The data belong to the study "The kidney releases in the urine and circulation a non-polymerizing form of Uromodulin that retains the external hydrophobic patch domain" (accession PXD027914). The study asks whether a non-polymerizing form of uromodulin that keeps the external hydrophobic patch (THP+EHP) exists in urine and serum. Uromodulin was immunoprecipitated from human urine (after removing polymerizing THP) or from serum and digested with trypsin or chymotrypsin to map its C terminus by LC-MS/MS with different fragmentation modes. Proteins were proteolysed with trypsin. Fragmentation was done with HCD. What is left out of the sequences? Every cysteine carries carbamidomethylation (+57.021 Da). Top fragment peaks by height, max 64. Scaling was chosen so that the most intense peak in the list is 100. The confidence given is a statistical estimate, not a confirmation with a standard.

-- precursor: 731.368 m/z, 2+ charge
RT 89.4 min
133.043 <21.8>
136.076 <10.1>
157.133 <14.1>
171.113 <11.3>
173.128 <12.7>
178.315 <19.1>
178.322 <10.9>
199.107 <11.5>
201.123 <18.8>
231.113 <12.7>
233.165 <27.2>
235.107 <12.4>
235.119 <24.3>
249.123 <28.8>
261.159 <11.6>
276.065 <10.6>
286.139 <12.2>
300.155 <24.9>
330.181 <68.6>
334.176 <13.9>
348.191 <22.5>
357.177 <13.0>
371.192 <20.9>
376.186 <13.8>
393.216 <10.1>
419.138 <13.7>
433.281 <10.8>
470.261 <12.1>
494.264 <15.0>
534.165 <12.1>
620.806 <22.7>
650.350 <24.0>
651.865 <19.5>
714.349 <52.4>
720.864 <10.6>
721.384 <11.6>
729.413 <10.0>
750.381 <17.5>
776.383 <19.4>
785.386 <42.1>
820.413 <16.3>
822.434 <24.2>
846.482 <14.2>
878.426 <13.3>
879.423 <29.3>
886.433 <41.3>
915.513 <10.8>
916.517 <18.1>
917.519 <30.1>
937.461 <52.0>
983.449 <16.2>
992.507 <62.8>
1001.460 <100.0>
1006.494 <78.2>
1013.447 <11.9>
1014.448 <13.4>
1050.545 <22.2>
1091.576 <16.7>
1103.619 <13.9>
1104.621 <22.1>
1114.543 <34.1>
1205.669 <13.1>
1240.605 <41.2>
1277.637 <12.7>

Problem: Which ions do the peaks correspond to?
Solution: y3 393.216; y4 494.264; y6 714.349; y7 785.386; y8 886.433; y9 1001.460; y10 1114.543; b2 201.123; b3 348.191; y3-NH3 376.186; y6-CH4SO 650.350; y7-CH4SO 721.384; y8-CH4SO 822.434; y9-CH4SO 937.461; y9-H2O 983.449; y10-CH4SO 1050.545; b3-H2O 330.181; a2 173.128; imm Y 136.076

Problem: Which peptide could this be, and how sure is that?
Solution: LSFIDTAGYTM[Oxidation]VK - very strong, 99%